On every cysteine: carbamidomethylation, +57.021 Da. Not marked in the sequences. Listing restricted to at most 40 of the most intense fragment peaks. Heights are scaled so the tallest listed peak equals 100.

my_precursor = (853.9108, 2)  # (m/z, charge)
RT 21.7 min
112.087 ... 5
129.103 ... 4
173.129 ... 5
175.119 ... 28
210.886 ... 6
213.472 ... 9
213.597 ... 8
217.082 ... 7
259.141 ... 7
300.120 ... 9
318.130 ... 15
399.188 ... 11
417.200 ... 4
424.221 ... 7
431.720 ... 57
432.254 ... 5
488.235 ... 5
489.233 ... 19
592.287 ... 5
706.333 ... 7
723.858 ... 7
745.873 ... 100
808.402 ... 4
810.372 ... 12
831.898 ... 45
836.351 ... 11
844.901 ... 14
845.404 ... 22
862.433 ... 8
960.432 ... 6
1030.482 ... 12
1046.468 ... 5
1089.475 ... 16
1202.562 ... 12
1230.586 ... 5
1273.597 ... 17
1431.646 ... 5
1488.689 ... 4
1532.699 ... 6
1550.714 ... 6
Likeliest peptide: TDTVALEDRNCGVTR (high, 99%)
Modified residues: only the fixed ones
Molecular formula: C67H115N23O27S
Calculated mass: 1705.8053 Da
Explained intensity: 72%
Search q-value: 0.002
Protein match: ZP domain-containing protein-like (LOC116286477, A0A6P8H8V9)
Residues: 72-86
Stretches of unproven order: T1-D2, L6-E7, G12-V13
Peak identities:
y13²⁺ 745.873
y7²⁺ 431.720
y1 175.119
precursor-H2O²⁺ iso1 845.404
y8²⁺ 489.233
y11-NH3 1273.597
y9-NH3 1089.475
b3 318.130
precursor-H2O²⁺ 844.901
y10-NH3 1202.562
b4-H2O 399.188
b3-H2O 300.120
y7 862.433
y6 706.333
b2 217.082
y2-NH3 259.141
b14 1532.699
y8-NH3 960.432
y5 592.287
b13 1431.646
b5 488.235
imm R-NH3 112.087
y4 432.254
b4 417.200

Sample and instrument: The sample material stems from Actinia fragacea. Experimental condition: extract: SDT buffer protein extract, trypsin digest. Digestion of the proteins employed trypsin. How were the spectra acquired? On Q Exactive HF, using HCD.